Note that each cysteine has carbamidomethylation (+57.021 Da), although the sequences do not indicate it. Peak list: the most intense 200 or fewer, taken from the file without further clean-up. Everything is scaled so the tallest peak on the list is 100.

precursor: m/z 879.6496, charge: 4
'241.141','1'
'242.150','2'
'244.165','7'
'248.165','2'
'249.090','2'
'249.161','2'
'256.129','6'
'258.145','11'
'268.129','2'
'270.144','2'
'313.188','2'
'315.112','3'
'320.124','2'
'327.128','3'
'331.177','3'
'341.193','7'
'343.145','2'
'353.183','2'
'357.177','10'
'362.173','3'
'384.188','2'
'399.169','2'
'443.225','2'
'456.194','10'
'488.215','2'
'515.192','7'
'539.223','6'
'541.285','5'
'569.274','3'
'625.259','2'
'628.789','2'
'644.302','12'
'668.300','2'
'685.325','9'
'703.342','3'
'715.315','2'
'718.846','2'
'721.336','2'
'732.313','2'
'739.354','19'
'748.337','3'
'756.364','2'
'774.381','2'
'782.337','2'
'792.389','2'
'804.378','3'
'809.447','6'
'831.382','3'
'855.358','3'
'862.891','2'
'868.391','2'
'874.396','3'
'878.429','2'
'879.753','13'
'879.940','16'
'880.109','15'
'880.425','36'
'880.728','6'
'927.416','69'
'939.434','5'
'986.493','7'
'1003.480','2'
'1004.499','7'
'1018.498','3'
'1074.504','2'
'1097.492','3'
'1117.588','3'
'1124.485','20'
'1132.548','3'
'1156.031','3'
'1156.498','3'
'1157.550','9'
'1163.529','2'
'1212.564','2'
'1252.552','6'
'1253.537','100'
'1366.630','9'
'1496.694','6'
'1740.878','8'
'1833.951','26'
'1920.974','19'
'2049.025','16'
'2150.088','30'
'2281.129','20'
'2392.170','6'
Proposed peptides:
1) SAVQGPPERDLCGCYSVSSVLPGCAEPWN(deam)HGK | 85%
2) another sequence or form | 15%
Formula: C149H227N43O50S3 | Error: -0.3 ppm | Bond coverage: 9 of 31 | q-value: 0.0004 | Protein: Immunoglobulin heavy constant alpha 1 (IGHA1, P01876) | Taxon: Homo sapiens | Observed mass: 3514.569 Da | Residues the ladder does not order: S1-V3, Q4-G5, P6-V20, G23-C24, P27-N29, H30-K32
Assignments: y3 +HGK at 341.193; y6 +PWN(deam) at 739.354; y7 +E at 868.391; y8 +A at 939.434; y10 +GC at 1156.498; y11 +P at 1253.537; y12 +L at 1366.630; b3 +SAV at 258.145; b5 +QG at 443.225; int(PGC) at 315.112; int(PWN(deam)) at 399.169; int(PGCAE) at 515.192

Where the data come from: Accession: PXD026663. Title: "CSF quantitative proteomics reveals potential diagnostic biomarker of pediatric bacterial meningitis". Organism(s): Homo sapiens. Sample conditions: material: cerebrospinal fluid. enzyme=trypsin. Recorded on Q Exactive. The peak lists were processed by MaxQuant, which moves fragments of known charge to their 1+ m/z.